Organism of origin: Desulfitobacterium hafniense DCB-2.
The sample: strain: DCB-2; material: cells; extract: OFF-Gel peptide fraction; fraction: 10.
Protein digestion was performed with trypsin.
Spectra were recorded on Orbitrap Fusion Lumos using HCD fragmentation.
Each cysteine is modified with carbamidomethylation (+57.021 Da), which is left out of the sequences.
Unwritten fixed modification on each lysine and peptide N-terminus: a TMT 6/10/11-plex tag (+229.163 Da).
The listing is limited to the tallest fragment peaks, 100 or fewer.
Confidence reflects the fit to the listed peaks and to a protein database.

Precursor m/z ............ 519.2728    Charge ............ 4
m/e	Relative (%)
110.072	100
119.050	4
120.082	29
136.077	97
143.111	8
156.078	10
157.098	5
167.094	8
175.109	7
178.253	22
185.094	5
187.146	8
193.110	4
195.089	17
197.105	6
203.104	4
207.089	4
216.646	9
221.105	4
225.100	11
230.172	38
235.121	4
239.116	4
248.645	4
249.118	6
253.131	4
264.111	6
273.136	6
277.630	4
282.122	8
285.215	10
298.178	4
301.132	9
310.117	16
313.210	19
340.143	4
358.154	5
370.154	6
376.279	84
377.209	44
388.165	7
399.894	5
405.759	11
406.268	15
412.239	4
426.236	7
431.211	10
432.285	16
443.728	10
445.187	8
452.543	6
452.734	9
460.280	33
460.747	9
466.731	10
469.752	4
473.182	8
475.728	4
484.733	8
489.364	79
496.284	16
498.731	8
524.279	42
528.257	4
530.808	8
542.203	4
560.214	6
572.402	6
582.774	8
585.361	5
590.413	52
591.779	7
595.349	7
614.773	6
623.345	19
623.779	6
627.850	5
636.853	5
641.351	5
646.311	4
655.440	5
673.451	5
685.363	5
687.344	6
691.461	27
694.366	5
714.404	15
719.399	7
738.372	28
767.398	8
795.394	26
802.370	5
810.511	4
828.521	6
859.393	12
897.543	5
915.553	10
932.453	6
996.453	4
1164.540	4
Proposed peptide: M[Oxidation]FYN[Deamidated]GHYSHTTLK
Probability: 99%
Mods: oxidation on M1 and deamidation on N4
Elemental formula: C89[13C]8H142N20[15N]2O26S
Calculated mass: 2073.0395 Da
Intensity explained: 74%
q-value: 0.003
From protein: Acetolactate synthase (Dhaf_3617, B8FQU7)
Residues: 483-495
Fragment matches: imm H (110.072), imm F (120.082), imm Y (136.077), int(GH-CO) (167.094), int(TT-CO) (175.109), int(TT-H2O) (185.094), int(GH) (195.089), int(SH-CO) (197.105), int(TT) (203.104), int(SH-H2O) (207.089), int(HT-H2O) (221.105), int(SH) (225.100), cleaved tag (230.172), int(HT) (239.116), int(HY-CO) (273.136), int(HY) (301.132), int(N[Deamidated]GH) (310.117), int(GHY) (358.154), int(HYS-H2O) (370.154), y(1) (376.279), b(1) (377.209), int(HYS) (388.165), y(5)-H2O 2+ (405.759), int(GHYS) (445.187), b(2)-CH4SO (460.280), int(YN[Deamidated]GH) (473.182), y(2) (489.364), a(2) (496.284), b(6) 2+ (498.731), b(2) (524.279), y(7)-H2O 2+ (530.808), y(3)-H2O (572.402), y(3) (590.413), b(8)-H2O 2+ (614.773), b(3)-CH4SO (623.345), b(8) 2+ (623.779), y(9)-H2O 2+ (627.850), y(9) 2+ (636.853), y(4)-H2O (673.451), y(10)-H2O 2+ (685.363), b(3) (687.344), y(4) (691.461), y(10) 2+ (694.366), b(4)-CH4SO (738.372), b(5)-CH4SO (795.394), b(4) (802.370), y(5)-H2O (810.511), y(5) (828.521), b(5) (859.393), y(6)-H2O (897.543), y(6) (915.553), b(6)-CH4SO (932.453), b(6) (996.453)